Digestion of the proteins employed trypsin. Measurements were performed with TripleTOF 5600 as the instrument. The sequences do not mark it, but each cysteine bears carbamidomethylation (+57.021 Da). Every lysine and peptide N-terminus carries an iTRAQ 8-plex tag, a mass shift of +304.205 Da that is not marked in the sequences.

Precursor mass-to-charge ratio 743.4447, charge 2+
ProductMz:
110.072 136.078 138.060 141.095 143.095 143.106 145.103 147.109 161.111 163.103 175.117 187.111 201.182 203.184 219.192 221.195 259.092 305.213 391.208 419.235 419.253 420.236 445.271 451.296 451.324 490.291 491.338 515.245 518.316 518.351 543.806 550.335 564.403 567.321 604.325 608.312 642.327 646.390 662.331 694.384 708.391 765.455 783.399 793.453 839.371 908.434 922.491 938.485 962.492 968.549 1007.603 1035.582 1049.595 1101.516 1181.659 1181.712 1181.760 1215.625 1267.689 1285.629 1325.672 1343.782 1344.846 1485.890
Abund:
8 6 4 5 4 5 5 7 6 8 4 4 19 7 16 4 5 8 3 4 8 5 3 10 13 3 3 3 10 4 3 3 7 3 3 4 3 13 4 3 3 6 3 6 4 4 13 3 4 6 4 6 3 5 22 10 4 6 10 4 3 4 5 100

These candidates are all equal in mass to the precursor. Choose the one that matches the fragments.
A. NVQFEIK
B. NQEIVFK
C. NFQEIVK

The answer is A. Matched b and y ions: 8 for A, 3 for B and 4 for C.

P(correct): 95%
Identified fragments: [(451.324, "y1"), (564.403, "y2"), (419.253, "b1"), (518.316, "b2"), (646.390, "b3"), (793.453, "b4"), (922.491, "b5"), (1035.582, "b6"), (765.455, "a4"), (1485.890, "parent"), (305.213, "whole tag")]